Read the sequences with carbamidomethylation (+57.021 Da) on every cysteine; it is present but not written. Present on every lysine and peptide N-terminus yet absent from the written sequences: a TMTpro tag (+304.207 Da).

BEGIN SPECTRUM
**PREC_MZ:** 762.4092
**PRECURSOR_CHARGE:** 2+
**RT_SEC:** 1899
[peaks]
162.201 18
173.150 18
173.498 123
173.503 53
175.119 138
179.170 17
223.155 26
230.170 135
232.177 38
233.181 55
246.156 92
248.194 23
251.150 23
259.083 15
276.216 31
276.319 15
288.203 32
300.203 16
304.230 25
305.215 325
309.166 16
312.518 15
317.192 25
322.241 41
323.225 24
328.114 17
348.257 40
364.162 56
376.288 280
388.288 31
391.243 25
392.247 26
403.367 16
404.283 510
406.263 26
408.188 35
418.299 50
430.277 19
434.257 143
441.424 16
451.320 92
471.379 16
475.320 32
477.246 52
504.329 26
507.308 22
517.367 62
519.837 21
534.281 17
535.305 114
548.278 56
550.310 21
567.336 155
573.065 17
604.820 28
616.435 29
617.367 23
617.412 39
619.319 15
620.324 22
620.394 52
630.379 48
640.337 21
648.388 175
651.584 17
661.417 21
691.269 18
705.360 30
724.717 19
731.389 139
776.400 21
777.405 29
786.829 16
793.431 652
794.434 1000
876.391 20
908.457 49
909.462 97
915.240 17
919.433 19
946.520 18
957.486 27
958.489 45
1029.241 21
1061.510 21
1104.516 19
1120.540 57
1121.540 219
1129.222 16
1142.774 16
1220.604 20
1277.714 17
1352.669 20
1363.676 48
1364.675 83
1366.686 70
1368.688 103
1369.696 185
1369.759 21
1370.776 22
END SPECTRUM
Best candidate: VPDDPEHLAAR, 0.99
PTMs: only the fixed ones
Protein match: Lambda-crystallin homolog (Cryl1, Q811X6)
Precursor neutral mass: 1522.804 Da
Fragment assignments: y1 175.119, y2 246.156, cleaved tag 305.215, y3 317.192, int(PDD) 328.114, int(PEH) 364.162, a1 376.288, b1 404.283, y4 430.277, int(PEHL) 477.246, y5-NH3 550.310, y5 567.336, int(PEHLAA) 619.319, int(PDDPEH) 691.269, b4 731.389, y7-NH3 776.400, y7 793.431, y8 908.457, b6 957.486, y10 1120.540

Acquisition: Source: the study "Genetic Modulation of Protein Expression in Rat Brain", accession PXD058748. Origin (species): Rattus norvegicus. Experimental condition: material: whole brain. Protein cleavage by trypsin. MS instrument: Orbitrap Fusion | fragmentation: HCD.